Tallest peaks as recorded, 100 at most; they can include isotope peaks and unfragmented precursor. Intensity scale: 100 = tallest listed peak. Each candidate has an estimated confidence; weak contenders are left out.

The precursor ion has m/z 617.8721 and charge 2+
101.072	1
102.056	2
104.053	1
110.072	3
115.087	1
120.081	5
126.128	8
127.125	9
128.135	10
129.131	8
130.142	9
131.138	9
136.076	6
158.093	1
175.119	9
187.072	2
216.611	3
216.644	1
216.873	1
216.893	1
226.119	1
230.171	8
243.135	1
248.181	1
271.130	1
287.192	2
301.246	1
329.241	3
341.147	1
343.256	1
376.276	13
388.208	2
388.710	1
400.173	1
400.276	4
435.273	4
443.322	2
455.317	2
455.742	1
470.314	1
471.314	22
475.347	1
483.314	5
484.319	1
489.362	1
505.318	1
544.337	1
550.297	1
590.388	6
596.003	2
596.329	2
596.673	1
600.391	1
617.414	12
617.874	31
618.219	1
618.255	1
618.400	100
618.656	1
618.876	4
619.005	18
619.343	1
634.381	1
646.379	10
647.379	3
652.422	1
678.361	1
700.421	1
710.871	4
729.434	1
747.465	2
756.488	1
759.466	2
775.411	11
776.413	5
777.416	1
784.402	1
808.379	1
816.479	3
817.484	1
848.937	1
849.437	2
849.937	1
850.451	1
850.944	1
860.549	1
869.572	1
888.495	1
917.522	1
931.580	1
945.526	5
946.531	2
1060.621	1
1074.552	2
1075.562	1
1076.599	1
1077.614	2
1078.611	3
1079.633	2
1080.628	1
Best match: [TMT6plex]-GLFSLLAER
Confidence: fair
Assigned peaks:
* 102.056 = E immonium
* 120.081 = F immonium
* 126.128 = tag reporter
* 127.125 = tag reporter
* 128.135 = tag reporter
* 129.131 = tag reporter
* 130.142 = tag reporter
* 131.138 = tag reporter
* 158.093 = y1-NH3
* 175.119 = y1
* 230.171 = intact tag
* 287.192 = b1
* 400.276 = b2
* 617.874 = precursor++
* 634.381 = b4
* 747.465 = b5
* 860.549 = b6
* 931.580 = b7
* 1060.621 = b8

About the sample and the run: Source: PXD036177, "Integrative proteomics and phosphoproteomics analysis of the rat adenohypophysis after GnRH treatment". Sample species: Rattus norvegicus. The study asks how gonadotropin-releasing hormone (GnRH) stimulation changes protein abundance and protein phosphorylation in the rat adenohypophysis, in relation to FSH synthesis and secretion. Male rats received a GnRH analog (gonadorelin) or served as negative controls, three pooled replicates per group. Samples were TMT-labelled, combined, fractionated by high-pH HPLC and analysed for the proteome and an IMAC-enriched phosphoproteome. Experimental condition: material: adenohypophysis; multiplexed conditions: negative control and GnRH (gonadorelin) treated. The enzyme used for digestion was trypsin. Recorded with HCD fragmentation (instrument: Q Exactive HF).